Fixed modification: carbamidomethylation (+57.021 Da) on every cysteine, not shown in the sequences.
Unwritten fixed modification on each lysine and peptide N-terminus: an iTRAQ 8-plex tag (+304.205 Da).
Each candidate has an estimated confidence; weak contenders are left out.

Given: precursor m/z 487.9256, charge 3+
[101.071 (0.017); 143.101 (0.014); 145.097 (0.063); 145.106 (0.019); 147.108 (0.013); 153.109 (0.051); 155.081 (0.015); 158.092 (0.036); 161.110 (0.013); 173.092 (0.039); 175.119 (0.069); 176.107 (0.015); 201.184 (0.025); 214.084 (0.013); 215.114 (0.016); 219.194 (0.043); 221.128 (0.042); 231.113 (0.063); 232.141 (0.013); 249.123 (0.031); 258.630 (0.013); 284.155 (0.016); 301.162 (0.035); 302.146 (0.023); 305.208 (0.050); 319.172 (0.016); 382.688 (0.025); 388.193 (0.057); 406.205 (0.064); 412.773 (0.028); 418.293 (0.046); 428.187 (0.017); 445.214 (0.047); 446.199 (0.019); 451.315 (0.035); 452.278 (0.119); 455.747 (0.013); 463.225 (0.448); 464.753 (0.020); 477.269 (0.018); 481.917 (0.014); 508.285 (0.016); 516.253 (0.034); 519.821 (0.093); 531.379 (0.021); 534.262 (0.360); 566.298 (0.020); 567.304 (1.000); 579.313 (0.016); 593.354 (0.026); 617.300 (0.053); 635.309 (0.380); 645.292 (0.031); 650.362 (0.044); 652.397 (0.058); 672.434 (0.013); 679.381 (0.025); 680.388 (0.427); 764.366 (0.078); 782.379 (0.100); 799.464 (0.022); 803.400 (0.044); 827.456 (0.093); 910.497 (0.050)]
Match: FDIFTAGSSGR
ID confidence: near certain, 99%
PTMs: only the fixed ones; Chemical formula: C58[13C]7H100N17[15N]O20; Mass error: -1.1 ppm; Intensity explained: 83%; Cleavages seen: 10 of 10; From protein: Uncharacterized protein (PHATRDRAFT_49202, B7G9T6); Location: 82-92; Organism: Phaeodactylum tricornutum; Precursor neutral mass: 1460.755 Da; Residues whose order the peaks leave open: none
Identified fragments: int(TA-CO) (145.097) | int(TA-H2O) (155.081) | y(1)-NH3 (158.092) | int(TA) (173.092) | y(1) (175.119) | y(2)-NH3 (215.114) | int(FT-CO) (221.128) | int(FT-H2O) (231.113) | y(2) (232.141) | int(FT) (249.123) | y(6)-H2O 2+ (258.630) | y(3)-H2O (301.162) | y(3)-NH3 (302.146) | y(3) (319.172) | y(8)-H2O 2+ (382.688) | y(4)-H2O (388.193) | y(4) (406.205) | y(5)-H2O (445.214) | y(5)-NH3 (446.199) | b(1) (452.278) | y(5) (463.225) | precursor-H2O 3+ (481.917) | y(6)-H2O (516.253) | y(6) (534.262) | b(2) (567.304) | y(7)-H2O (617.300) | y(7) (635.309) | a(3) (652.397) | b(3) (680.388) | y(8)-H2O (764.366) | y(8) (782.379) | a(4) (799.464) | b(4) (827.456) | b(5)-H2O (910.497)

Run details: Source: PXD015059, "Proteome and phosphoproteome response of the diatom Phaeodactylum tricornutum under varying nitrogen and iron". Species: Phaeodactylum tricornutum. Sample conditions: material: cells. Peptides were produced with trypsin as the protease. The data come from LTQ Orbitrap Velos.